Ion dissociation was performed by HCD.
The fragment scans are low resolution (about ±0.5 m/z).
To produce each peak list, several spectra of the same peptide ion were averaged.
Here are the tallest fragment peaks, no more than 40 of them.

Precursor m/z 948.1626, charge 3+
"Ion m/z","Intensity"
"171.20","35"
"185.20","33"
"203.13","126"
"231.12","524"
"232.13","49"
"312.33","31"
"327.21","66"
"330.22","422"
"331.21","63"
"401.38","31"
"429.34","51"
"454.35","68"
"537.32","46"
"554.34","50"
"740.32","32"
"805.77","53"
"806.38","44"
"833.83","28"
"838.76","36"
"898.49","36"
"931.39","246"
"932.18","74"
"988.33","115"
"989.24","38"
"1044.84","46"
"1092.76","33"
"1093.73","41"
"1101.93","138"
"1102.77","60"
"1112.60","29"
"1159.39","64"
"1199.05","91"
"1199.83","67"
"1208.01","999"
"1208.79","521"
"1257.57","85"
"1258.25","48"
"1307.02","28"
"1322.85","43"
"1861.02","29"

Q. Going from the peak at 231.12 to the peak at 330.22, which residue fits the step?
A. Taking the difference yields 99.10, in agreement with valine (V), residue mass 99.07.

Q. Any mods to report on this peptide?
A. No, none to report.

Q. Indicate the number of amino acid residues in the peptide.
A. The peptide is 25 residues long.

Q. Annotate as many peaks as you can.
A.
454.35,y4
898.49,y8
1112.60,y10
1322.85,y12
740.32,y13²⁺
1861.02,y16
931.39,y16²⁺
988.33,y17²⁺
1044.84,y18²⁺
1101.93,y19²⁺
1159.39,y20²⁺
1208.01,y21²⁺
805.77,y21³⁺
1257.57,y22²⁺
838.76,y22³⁺
1307.02,y23²⁺
231.12,b2
330.22,b3
429.34,b4
1092.76,y19-H2O²⁺
312.33,b3-H2O
203.13,a2
401.38,a4
1199.05,y21-H2O²⁺ or y21-NH3²⁺

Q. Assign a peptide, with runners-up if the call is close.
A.
1) TEVVPDNLNPVWRPITLTSQQYGSK - 99%